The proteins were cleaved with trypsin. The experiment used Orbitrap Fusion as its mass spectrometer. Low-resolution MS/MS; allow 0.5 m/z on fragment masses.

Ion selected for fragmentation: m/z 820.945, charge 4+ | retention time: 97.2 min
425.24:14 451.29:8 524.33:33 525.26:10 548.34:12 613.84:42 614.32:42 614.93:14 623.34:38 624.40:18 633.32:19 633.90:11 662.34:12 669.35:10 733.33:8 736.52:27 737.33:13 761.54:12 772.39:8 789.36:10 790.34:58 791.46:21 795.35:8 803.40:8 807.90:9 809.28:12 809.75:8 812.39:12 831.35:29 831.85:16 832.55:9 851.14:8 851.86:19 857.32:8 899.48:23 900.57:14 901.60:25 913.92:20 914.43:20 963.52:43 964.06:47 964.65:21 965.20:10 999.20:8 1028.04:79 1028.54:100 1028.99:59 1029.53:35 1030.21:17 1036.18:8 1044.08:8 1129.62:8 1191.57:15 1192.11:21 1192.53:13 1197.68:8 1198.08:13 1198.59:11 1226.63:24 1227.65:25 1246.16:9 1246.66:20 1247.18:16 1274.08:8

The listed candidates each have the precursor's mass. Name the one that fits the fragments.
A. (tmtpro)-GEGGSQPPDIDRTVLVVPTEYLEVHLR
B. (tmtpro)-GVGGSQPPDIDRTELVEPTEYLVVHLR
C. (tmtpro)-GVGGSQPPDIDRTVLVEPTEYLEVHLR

B. b and y ions matched to peaks: 9 for A, 20 for B and 9 for C.

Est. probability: 99%
Annotation: 425.24 = y3; 524.33 = y4; 623.34 = y5; 736.52 = y6; 899.48 = y7; 1028.54 = y8; 1129.62 = y9; 1226.63 = y10; 614.32 = y10(2+); 1198.08 = y20(2+); 1246.66 = y21(2+); 662.34 = b5; 790.34 = b6; 857.32 = b14(2+); 913.92 = b15(2+); 963.52 = b16(2+); 1028.04 = b17(2+); 1192.11 = b20(2+); 772.39 = b6-18; 733.33 = b12-18(2+); 525.26 = y4 13C; 624.40 = y5 13C; 737.33 = y6 13C; 791.46 = b6 13C; 900.57 = y7 13C